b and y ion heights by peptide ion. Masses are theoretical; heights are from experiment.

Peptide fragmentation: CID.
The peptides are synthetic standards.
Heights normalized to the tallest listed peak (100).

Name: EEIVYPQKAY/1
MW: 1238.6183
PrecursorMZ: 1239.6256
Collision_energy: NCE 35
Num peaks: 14
372.177 1 b3
381.213 7 y3
471.245 2 b4
509.272 2 y4
606.325 100 y5
634.308 3 b5
731.361 1 b6
769.388 40 y6
859.420 3 b7
868.456 10 y7
981.540 13 y8
987.515 3 b8
1058.552 48 b9
1110.583 5 y9

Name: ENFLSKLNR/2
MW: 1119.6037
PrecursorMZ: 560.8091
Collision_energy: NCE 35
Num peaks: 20
175.119 4 y1
244.093 13 b2
289.162 12 y2
309.190 3 y5 2+
365.732 6 y6 2+
391.161 25 b3
402.246 38 y3
439.266 48 y7 2+
473.753 1 b8 2+
496.288 83 y8 2+
504.245 6 b4
530.341 36 y4
591.277 4 b5
617.373 100 y5
719.372 3 b6
730.457 46 y6
832.456 4 b7
877.525 20 y7
946.499 3 b8
991.568 1 y8

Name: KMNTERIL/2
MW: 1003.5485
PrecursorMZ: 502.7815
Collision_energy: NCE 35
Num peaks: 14
245.186 2 y2
260.143 7 b2
374.186 3 b3
380.692 21 b6 2+
401.287 14 y3
437.234 23 b7 2+
438.734 5 y7 2+
475.233 4 b4
530.330 11 y4
604.276 4 b5
631.377 24 y5
745.420 100 y6
760.377 2 b6
876.461 95 y7

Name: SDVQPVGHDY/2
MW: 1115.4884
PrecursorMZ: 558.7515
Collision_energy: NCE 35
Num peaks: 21
182.081 4 y1
203.066 2 b2
297.108 1 y2
302.135 22 b3
344.158 1 y6 2+
408.188 1 y7 2+
430.193 37 b4
434.167 2 y3
457.722 14 y8 2+
468.215 13 b9 2+
491.188 14 y4
515.235 4 y9 2+
527.246 5 b5
590.257 1 y5
626.314 12 b6
683.336 1 b7
687.310 100 y6
815.368 11 y7
820.395 2 b8
914.437 3 y8
935.422 4 b9